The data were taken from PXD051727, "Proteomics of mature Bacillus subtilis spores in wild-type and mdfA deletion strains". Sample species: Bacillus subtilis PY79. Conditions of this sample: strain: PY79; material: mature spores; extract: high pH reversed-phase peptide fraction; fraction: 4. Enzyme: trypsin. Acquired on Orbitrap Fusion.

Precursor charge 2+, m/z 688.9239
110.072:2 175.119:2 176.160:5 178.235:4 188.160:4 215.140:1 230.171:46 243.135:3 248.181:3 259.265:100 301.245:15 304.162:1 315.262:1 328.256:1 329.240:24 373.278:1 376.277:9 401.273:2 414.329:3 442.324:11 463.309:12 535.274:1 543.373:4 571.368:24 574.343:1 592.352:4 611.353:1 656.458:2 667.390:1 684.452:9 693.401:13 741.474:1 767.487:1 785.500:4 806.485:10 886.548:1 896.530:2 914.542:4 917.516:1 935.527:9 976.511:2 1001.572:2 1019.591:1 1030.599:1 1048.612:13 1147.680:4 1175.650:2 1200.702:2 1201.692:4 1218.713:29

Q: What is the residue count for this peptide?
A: The peptide is 8 residues long.

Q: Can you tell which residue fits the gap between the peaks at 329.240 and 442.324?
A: The difference is 113.084, which corresponds to leucine or isoleucine (L/I), residue mass 113.084.

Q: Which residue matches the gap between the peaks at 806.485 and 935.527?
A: Peak-to-peak difference 129.042; matches glutamate (E), residue mass 129.043.

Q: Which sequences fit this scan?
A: [TMT6plex]-VIEITESK[TMT6plex]
Chance of being right: 99%

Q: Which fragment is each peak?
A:
mz,ion
215.140,internal IT
230.171,cleaved tag
243.135,internal IE
301.245,a1
329.240,b1
376.277,y1
414.329,a2
442.324,b2
463.309,y2
543.373,a3
571.368,b3
574.343,y3-H2O
592.352,y3
656.458,a4
684.452,b4
693.401,y4
767.487,b5-H2O
785.500,b5
806.485,y5
886.548,a6
896.530,b6-H2O
914.542,b6
917.516,y6-H2O
935.527,y6
1001.572,b7
1030.599,y7-H2O
1048.612,y7

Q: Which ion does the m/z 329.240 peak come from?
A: The annotation at m/z 329.240 is b1, which stands for the first residue (V), charge 1+.

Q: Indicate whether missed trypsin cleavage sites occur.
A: None were missed.